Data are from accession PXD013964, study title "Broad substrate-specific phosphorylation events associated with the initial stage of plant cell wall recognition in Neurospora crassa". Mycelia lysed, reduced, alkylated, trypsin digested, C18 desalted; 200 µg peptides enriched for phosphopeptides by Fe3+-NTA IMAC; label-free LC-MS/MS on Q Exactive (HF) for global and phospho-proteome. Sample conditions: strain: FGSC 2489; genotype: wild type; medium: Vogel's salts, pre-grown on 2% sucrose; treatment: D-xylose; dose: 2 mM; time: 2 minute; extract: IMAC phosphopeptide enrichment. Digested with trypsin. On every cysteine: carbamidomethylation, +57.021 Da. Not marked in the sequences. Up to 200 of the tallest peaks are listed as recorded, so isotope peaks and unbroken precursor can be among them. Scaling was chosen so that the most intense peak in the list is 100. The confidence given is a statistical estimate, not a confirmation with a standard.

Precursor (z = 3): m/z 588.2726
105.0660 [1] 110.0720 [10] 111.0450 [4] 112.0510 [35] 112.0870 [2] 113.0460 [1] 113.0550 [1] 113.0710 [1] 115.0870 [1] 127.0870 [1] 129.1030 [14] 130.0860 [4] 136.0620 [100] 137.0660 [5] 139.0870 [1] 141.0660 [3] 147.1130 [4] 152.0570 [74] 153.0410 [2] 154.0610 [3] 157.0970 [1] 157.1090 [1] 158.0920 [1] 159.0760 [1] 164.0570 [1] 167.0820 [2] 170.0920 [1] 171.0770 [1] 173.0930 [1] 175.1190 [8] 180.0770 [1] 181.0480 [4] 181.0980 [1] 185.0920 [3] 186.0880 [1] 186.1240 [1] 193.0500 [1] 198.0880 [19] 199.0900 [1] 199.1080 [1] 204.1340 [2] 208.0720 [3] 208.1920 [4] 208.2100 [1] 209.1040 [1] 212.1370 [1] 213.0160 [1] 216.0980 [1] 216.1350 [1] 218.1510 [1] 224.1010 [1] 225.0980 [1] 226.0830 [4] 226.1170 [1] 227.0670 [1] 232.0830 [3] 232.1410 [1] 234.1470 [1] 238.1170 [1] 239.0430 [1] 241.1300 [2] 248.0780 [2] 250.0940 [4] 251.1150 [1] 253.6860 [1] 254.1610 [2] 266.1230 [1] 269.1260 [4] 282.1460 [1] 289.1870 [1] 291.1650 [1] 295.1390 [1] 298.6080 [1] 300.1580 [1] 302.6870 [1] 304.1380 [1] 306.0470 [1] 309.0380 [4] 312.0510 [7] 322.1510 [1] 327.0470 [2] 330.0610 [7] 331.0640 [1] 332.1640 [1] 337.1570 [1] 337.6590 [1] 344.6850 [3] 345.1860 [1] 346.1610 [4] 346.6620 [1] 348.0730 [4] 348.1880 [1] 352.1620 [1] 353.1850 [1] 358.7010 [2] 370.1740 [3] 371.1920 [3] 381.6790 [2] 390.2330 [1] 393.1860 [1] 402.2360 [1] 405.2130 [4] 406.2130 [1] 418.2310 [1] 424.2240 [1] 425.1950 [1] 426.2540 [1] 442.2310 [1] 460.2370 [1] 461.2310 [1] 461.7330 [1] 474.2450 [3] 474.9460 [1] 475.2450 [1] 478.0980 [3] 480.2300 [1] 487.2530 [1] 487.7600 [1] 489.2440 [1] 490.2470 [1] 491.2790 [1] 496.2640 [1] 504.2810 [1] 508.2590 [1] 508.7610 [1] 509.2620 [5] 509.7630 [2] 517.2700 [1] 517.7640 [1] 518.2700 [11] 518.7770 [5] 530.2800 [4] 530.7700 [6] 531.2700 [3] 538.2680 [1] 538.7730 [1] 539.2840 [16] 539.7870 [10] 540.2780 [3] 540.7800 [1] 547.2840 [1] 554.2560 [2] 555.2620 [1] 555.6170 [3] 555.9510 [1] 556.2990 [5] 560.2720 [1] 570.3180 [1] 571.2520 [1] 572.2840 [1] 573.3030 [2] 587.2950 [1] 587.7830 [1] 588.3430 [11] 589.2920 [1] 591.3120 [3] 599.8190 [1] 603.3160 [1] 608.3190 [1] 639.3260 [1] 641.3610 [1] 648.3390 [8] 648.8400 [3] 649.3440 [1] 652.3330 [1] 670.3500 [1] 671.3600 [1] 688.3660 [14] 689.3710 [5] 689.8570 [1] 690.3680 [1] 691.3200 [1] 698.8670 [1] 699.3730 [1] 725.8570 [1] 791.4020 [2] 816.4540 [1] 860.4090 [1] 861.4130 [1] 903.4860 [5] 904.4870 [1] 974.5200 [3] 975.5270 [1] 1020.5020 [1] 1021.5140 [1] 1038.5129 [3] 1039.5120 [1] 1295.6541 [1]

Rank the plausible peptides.
T[+79.9663]GGATPSHASKPSVGGSGK, very high

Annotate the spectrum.
147.1130  y1
204.1340  y2
291.1650  y3
348.1880  y4
405.2130  y5
504.2810  y6
591.3120  y7
688.3660  y8
344.6850  y8++
816.4540  y9
903.4860  y10
974.5200  y11
556.2990  y12++
599.8190  y13++
1295.6541  y14
648.3390  y14++
698.8670  y15++
791.4020  y18++
239.0430  b2
129.1030  y1-H2O
130.0860  y1-NH3
186.1240  y2-H2O
487.2530  y6-NH3
573.3030  y7-H2O
670.3500  y8-H2O
547.2840  y12-H2O++
639.3260  y14-H2O++
689.8570  y15-H2O++
725.8570  y16-NH3++
141.0660  b2-H3PO4
198.0880  b3-H3PO4
269.1260  b4-H3PO4
370.1740  b5-H3PO4
554.2560  b7-H3PO4
691.3200  b8-H3PO4
346.1610  b8-H3PO4++
381.6790  b9-H3PO4++
425.1950  b10-H3PO4++
489.2440  b11-H3PO4++
555.6170  parent-H3PO4+++
186.0880  GGA internal
304.1380  PSH-H2O internal
322.1510  PSH internal
393.1860  PSHA internal
608.3190  PSHASK internal
110.0720  immonium H
199.0900  b3-H3PO4 M+1
345.1860  y8++ M+1
346.6620  b8-H3PO4++ M+1
406.2130  y5 M+1
555.2620  b7-H3PO4 M+1
555.9510  parent-H3PO4+++ M+1
648.8400  y14++ M+1
649.3440  y14++ M+2
689.3710  y8 M+1
690.3680  y8 M+2
699.3730  y15++ M+1
904.4870  y10 M+1
975.5270  y11 M+1

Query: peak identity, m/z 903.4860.
Assignment for m/z 903.4860: y10, i.e. the last 10 residues (SKPSVGGSGK), charge 1+.

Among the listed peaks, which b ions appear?
b2.

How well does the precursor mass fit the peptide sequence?
The calculated value is m/z 588.2755, and the resulting error is -4.9 ppm.

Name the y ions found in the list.
y1, y2, y3, y4, y5, y6, y7, y8, y9, y10, y11, y12, y13, y14, y15 and y18.